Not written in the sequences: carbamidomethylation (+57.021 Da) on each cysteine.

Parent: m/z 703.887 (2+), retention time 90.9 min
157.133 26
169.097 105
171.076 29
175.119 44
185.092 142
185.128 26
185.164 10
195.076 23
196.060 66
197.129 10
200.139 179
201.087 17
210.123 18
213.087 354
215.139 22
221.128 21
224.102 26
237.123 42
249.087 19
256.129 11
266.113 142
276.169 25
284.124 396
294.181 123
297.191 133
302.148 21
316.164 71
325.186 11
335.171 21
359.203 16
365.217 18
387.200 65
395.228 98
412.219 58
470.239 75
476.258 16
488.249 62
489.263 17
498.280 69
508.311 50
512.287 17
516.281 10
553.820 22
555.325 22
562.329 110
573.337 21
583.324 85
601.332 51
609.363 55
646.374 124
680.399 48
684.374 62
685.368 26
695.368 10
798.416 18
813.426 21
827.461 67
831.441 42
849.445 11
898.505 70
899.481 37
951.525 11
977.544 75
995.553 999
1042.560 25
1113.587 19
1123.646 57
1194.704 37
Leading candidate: DPAKPAFATLTFK - secure
Explained intensity: 81%
Backbone bonds with an ion: 11 of 12
Neutral mass: 1405.759 Da
Stretches of unproven order: F12-K13
Annotated peaks: 995.553 (y9) | 284.124 (b3) | 213.087 (b2) | 200.139 (internal AK) | 185.092 (a2) | 266.113 (b3-H2O) | 297.191 (internal PAK) | 646.374 (y12^2) | 294.181 (y2) | 562.329 (y10^2) | 169.097 (internal PA) | 395.228 (y3) | 977.544 (y9-H2O) | 316.164 (internal PAF) | 898.505 (y8) | 498.280 (y9^2) | 827.461 (y7) | 387.200 (internal PAFA) | 488.249 (internal PAFAT) | 412.219 (b4) | 1123.646 (y10) | 609.363 (y5) | 601.332 (internal PAFATL) | 508.311 (y4) | 680.399 (y6) | 1194.704 (y11) | 276.169 (y2-H2O) | 195.076 (b2-H2O) | 215.139 (internal TL) | 553.820 (y10-NH3^2) | 1113.587 (b11) | 798.416 (b8) | 256.129 (a3) | 695.368 (prec-NH3^2) | 197.129 (internal TL-H2O)

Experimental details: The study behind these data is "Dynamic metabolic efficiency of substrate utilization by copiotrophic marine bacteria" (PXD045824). Organisms in this study: Alteromonas macleodii and Ruegeria pomeroyi DSS-3. Sample details: strain: DSS-3; material: cells; medium: acetate. Proteins were digested with trypsin. The mass spectrometer used for acquisition was Orbitrap Fusion.